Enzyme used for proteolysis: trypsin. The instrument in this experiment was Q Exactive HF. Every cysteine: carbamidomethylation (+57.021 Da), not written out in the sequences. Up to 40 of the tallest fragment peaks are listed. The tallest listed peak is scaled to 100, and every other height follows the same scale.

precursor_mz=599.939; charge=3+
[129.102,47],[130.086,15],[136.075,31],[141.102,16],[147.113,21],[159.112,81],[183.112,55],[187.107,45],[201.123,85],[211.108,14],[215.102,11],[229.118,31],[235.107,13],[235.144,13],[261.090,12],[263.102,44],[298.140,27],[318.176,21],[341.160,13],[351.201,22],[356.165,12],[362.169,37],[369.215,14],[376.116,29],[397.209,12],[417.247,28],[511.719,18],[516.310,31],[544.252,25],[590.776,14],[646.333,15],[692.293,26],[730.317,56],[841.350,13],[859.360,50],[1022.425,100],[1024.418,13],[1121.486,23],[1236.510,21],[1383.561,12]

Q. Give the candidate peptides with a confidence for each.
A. EVSVFDVYEGEHMEK
Reliability: 99%

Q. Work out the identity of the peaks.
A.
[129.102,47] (y1-18),[130.086,15] (y1-17),[136.075,31] (Imm-Y),[141.102,16] (?),[147.113,21] (y1),[159.112,81] (int VS-28),[183.112,55] (?),[187.107,45] (int VS),[201.123,85] (a2),[211.108,14] (b2-18),[215.102,11] (int DV),[229.118,31] (b2),[235.107,13] (int FD-28),[235.144,13] (?),[261.090,12] (int ME),[263.102,44] (int FD),[298.140,27] (b3-18),[318.176,21] (?),[341.160,13] (?),[351.201,22] (?),[356.165,12] (?),[362.169,37] (int VFD),[369.215,14] (?),[376.116,29] (?),[397.209,12] (b4-18),[417.247,28] (?),[511.719,18] (y8^2+),[516.310,31] (?),[544.252,25] (y4),[590.776,14] (?),[646.333,15] (?),[692.293,26] (y11^2+),[730.317,56] (y6),[841.350,13] (y7-18),[859.360,50] (y7),[1022.425,100] (y8),[1024.418,13] (?),[1121.486,23] (y9),[1236.510,21] (y10),[1383.561,12] (?)

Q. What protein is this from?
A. Phenylalanine--tRNA ligase beta subunit (pheT, A0ABM5LZQ7), residues 746 to 760.